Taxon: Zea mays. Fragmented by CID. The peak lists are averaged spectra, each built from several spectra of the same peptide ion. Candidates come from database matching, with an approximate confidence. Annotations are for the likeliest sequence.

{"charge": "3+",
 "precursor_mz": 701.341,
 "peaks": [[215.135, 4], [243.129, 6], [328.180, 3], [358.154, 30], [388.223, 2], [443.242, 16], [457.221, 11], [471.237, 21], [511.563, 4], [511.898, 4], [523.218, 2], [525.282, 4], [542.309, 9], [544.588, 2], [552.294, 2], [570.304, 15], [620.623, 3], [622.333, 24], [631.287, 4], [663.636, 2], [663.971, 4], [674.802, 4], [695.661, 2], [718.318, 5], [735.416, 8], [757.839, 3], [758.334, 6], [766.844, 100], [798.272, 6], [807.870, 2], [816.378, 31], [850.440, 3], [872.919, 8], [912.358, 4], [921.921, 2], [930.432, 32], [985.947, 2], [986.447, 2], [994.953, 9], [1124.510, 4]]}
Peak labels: 388.223 y3 +VNR; 525.282 y4 +H; 622.333 y5 +P; 735.416 y6 +I; 850.440 y7 +D; 1124.510 y9 +NC[+57.0215]; 631.287 y10(2+) +H; 674.802 y11(2+) +S; 718.318 y12(2+) +S; 766.844 y13(2+) +P; 816.378 y14(2+) +V; 872.919 y15(2+) +I; 930.432 y16(2+) +D; 620.623 y16(3+); 994.953 y17(2+) +E; 663.636 y17(3+); 243.129 b2 +LE; 358.154 b3 +D; 471.237 b4 +I; 570.304 b5 +V; 757.839 y13-18(2+); 758.334 y13-17(2+); 807.870 y14-17(2+); 921.921 y16-17(2+); 985.947 y17-18(2+); 986.447 y17-17(2+); 552.294 b5-18; 215.135 a2; 443.242 a4; 542.309 a5; 695.661 precursor-17(3+); 328.180 int(DIV); 457.221 int(EDIV); 523.218 int(PSSHN); 663.971 y17(3+) isotope
Likeliest peptide: LEDIVPSSHNC[+57.0215]DIPHVNR
Match probability: 99%
Backbone bonds with an ion: 14 of 17; Residues the ladder does not order: N10-C11, V16-R18